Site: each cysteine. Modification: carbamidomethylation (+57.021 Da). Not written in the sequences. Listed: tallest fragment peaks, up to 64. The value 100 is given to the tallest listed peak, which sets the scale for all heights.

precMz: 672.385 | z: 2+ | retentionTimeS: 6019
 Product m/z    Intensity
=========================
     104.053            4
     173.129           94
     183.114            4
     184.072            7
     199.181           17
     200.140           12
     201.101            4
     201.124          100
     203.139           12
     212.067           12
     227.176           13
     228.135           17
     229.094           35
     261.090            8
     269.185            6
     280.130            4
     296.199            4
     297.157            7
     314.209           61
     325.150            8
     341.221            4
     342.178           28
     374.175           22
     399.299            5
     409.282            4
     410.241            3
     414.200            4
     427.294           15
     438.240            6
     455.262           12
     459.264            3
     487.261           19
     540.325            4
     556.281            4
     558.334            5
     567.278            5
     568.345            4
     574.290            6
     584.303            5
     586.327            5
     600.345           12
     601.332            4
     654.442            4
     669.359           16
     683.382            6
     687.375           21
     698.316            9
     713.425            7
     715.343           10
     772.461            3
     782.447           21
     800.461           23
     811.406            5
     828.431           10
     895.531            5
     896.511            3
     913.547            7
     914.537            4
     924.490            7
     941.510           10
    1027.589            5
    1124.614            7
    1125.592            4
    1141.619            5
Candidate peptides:
#1 TVLIMELINNIA - 99%
Calculated mass: 1342.7530 Da
Explained intensity: 74%
Neutral mass: 1342.755 Da
Stretches of unproven order: T1-V2, I11-A12
Annotation: 203.139 is y2, 201.124 is b2, 314.209 is b3, 427.294 is b4, 558.334 is b5, 687.375 is b6, 800.461 is b7, 913.547 is b8, 1027.589 is b9, 414.200 is y4-NH3, 183.114 is b2-H2O, 296.199 is b3-H2O, 409.282 is b4-H2O, 540.325 is b5-H2O, 782.447 is b7-H2O, 895.531 is b8-H2O, 1124.614 is b10-NH3, 173.129 is a2, 399.299 is a4, 772.461 is a7, 199.181 is int LI-CO, 200.140 is int IN-CO, 227.176 is int LI, 228.135 is int IN, 229.094 is int NN, 261.090 is int ME, 341.221 is int LIN, 342.178 is int INN, 374.175 is int IME, 455.262 is int LINN, 487.261 is int LIME, 104.053 is M immonium

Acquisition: The sample comes from Marchantia polymorpha. Digested with trypsin. The measurements used Q Exactive as the mass spectrometer and HCD for fragmentation.